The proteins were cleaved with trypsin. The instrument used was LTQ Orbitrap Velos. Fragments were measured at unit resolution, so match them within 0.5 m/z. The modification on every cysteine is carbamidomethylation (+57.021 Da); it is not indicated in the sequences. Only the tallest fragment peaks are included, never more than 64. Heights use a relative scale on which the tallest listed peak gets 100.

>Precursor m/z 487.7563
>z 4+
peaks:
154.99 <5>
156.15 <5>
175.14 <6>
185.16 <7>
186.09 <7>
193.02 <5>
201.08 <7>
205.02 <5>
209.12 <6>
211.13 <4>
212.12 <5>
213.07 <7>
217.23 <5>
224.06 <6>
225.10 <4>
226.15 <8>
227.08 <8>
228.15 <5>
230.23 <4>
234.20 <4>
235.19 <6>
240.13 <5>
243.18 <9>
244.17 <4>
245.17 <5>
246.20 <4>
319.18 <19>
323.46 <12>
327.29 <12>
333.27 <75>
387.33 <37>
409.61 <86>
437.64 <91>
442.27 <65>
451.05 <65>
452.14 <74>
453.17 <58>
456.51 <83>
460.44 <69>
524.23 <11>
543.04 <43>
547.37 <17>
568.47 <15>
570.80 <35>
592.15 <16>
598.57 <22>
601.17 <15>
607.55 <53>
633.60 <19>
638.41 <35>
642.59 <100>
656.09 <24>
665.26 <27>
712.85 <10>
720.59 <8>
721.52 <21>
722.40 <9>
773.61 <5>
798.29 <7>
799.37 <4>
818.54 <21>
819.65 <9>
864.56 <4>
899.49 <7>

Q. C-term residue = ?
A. The residue is lysine (K).

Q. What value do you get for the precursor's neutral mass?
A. (m/z − 1.00728) × 4 = 1946.996 Da.

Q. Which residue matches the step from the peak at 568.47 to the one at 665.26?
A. Measured gap 96.79 versus residue mass 97.05: a match to proline (P).

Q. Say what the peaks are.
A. 568.47 is y5+ | 665.26 is y6+ | 333.27 is y6++ | 899.49 is y8+ | 543.04 is y10++ | 656.09 is y12++ | 437.64 is y12+++ | 456.51 is y13+++ | 712.85 is y14++ | 226.15 is b2+ | 524.23 is b5+ | 638.41 is b7+ | 864.56 is b9+ | 642.59 is b13++ | 598.57 is y11-H2O++ | 209.12 is b2-NH3+ | 633.60 is b13-H2O++ | 607.55 is y11++ or y18+++

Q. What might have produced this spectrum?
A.
#1 KPQGIGGPEGKPHPGSNYK (confidence 99%)

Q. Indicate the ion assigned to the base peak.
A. The peak at m/z 642.59 is assigned to b13++, which represents the first 13 residues (KPQGIGGPEGKPH), charge 2+.

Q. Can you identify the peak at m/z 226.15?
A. At m/z 226.15 the ion is b2+, which denotes the first 2 residues (KP), charge 1+.

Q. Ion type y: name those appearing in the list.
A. y5, y6, y8, y10, y12, y13 and y14.

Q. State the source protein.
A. Zinc finger CCCH domain-containing protein 52 (At5g06770, Q9FG30), residues 189 to 207; it is shared, with other genes numbering 2.